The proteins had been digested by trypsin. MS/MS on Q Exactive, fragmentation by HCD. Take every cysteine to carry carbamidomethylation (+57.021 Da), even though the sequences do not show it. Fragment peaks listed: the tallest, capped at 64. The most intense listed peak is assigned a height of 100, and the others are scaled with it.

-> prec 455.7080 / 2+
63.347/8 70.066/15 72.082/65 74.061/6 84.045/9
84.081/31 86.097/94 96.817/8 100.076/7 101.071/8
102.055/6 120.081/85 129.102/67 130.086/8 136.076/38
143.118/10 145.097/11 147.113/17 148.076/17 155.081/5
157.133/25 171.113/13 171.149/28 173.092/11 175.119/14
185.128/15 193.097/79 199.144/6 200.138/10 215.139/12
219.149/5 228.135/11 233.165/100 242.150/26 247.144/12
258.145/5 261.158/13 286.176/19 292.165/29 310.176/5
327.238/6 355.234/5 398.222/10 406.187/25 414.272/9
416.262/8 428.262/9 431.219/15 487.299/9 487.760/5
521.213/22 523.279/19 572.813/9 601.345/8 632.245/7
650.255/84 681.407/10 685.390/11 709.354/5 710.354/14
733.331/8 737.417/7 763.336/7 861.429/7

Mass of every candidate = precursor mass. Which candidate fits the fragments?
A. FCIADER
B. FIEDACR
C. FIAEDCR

B (FIEDACR).

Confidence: near certain
Marked peaks:
imm E-H2O: 84.045
imm L/I: 86.097
imm E: 102.055
imm F: 120.081
y1+: 175.119
a2+: 233.165
b2+: 261.158
y3+: 406.187
y4+: 521.213
y5-H2O+: 632.245
y5+: 650.255
y6+: 763.336